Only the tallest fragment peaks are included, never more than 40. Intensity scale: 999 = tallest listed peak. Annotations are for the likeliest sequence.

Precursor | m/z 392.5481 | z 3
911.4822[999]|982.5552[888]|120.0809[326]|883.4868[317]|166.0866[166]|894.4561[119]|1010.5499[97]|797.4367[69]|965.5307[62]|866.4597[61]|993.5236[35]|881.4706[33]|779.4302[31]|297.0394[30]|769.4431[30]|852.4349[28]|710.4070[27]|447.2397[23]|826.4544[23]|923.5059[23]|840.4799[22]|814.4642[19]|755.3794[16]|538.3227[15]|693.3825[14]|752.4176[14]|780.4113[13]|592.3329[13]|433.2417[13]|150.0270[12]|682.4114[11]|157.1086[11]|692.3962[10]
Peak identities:
y1	166.0866
b4	538.3227
b6	710.4070
b7	797.4367
b8	911.4822
b9	1010.5499
b5-NH3	592.3329
b6-H2O	692.3962
b6-NH3	693.3825
b7-H2O	779.4302
b7-NH3	780.4113
b8-NH3	894.4561
b8-H2O 2+	447.2397
b9-NH3	993.5236
a6	682.4114
a7	769.4431
a8	883.4868
a9	982.5552
immonium F	120.0809
Suggested sequence: RPQRATSNVF, probability 99%
Modified residues: none | Elemental formula: C50H82N18O15 | Theoretical neutral mass: 1174.6207 Da | Error: +1.5 ppm | Share of listed intensity explained: 90% | Cleavages seen: 5 of 9 | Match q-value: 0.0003 | Order taken from the database: R1-R4, A5-T6

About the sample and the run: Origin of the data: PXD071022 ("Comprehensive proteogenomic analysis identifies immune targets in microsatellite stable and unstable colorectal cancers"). Species sampled: Homo sapiens. Experimental condition: material: primary tumor tissue (colon); clinical group: mucinous adenocarcinoma; extract: HLA class I peptides (W6/32 immunoprecipitation). Peptides analyzed as is, no protease digest. The measurements were made on Orbitrap Ascend.